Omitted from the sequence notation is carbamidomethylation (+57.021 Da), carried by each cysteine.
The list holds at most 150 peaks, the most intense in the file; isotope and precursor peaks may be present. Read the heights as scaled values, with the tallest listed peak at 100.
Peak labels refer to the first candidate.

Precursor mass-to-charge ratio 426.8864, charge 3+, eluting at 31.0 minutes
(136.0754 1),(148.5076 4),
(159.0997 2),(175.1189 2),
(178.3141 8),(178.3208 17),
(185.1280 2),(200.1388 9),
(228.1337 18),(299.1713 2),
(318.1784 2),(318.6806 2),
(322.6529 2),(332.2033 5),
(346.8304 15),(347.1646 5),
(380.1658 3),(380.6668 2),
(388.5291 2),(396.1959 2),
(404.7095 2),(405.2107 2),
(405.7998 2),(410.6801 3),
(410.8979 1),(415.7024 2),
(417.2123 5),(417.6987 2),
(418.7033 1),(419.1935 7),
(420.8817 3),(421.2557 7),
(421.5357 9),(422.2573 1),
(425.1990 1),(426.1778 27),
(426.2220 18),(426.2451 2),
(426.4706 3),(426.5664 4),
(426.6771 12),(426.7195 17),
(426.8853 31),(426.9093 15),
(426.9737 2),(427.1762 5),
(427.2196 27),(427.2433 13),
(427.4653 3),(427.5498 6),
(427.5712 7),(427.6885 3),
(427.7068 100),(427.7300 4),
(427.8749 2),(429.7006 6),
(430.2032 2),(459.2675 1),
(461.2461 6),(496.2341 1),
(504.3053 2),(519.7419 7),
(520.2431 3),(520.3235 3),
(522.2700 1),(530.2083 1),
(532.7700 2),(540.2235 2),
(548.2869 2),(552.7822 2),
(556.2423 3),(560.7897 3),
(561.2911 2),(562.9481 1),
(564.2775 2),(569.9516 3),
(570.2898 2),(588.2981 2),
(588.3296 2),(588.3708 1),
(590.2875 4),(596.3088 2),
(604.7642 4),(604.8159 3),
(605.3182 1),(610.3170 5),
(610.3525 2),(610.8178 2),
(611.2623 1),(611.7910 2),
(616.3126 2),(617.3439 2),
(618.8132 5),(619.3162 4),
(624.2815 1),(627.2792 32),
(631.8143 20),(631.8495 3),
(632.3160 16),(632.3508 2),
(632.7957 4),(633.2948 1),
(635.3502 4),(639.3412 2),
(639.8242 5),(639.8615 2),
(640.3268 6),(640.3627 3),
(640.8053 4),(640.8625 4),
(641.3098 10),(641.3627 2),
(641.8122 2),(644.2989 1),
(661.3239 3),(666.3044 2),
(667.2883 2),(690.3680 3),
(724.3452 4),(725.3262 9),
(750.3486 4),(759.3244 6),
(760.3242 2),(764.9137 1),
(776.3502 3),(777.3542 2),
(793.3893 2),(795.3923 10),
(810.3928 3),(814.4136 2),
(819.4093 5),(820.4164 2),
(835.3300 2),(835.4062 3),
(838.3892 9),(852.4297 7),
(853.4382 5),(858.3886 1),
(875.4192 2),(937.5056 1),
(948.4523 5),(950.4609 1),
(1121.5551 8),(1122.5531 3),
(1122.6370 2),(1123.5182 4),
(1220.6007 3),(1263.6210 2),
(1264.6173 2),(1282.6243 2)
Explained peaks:
  175.1189 y1 +R
  421.2557 y3 +FV
  520.3235 y4 +V
  635.3502 y5 +D
  318.1784 y5^2
  560.7897 y9^2
  596.3088 y10^2 +A
  159.0997 z1 +R
  504.3053 z4 +VFV
  690.3680 z6 +AD
  819.4093 z7 +E
  948.4523 z8 +E
  552.7822 z9^2 +R
  588.2981 z10^2 +A
  644.2989 b6
  322.6529 b6^2
  759.3244 b7 +D
  380.1658 b7^2
  858.3886 b8 +V
  429.7006 b8^2
  332.2033 c3 +SAR
  461.2461 c4 +E
  590.2875 c5 +E
  661.3239 c6 +A
  776.3502 c7 +D
  875.4192 c8 +V
  1121.5551 c10 +FV
  820.4164 z7+H
  420.8817 precursor-H2O^3
  426.8853 precursor^3
  639.8242 precursor^2
  318.6806 y5^2+i
  380.6668 b7^2+i
  422.2573 y3+i
  430.2032 b8^2+i
  561.2911 y9^2+i
  640.3268 precursor^2+i
  760.3242 b7+i
  777.3542 c7+i
  1122.5531 c10+i
Call: SAREEADVFVR
ID confidence: very high
Runners-up: n/a
Modified residues: none; Monoisotopic mass: 1277.6364 Da; Bond coverage: 9 of 10; Precursor neutral mass: 1277.637 Da

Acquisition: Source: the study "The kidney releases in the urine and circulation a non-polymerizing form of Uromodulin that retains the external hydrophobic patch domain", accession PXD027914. Conditions of this sample: organism: Homo sapiens; method: Orbitrap Fusion Lumos, trypsin digest, EThcD. The proteins underwent trypsin digestion. Ion dissociation was performed by EThcD.